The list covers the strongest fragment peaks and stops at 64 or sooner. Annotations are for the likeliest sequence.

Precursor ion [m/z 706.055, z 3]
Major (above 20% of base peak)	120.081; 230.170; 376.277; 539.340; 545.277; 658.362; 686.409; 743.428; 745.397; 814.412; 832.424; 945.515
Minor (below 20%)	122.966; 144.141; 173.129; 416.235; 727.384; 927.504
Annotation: y4 = 743.428; b6 = 832.424; b6-H2O = 814.412; b3 = 545.277; tag ion = 230.170; y1 = 376.277; y2 = 539.340; imm(F) = 120.081; b4 = 658.362; b5 = 745.397; b7 = 945.515; y3 = 686.409; b5-H2O = 727.384; b7-H2O = 927.504; b2 = 416.235
Assignment: [+229.1629]-ADEISSLLDSLGFYK[+229.1629] - 99%
Calculated mass: 2115.1505 Da | Intensity explained: 95% | Bonds covered: 10 of 14 | Source protein: Selenoprotein e precursor (selenoe, A0A8M1NW48) | Residues: 100-114 | Organism: Danio rerio | Observed mass: 2115.143 Da

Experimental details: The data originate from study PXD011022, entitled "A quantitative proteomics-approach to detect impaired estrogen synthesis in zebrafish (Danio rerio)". Biological source: Danio rerio. The sample: material: liver; time: 21 days exposure. Protease used: trypsin. For these measurements the instrument was Q Exactive.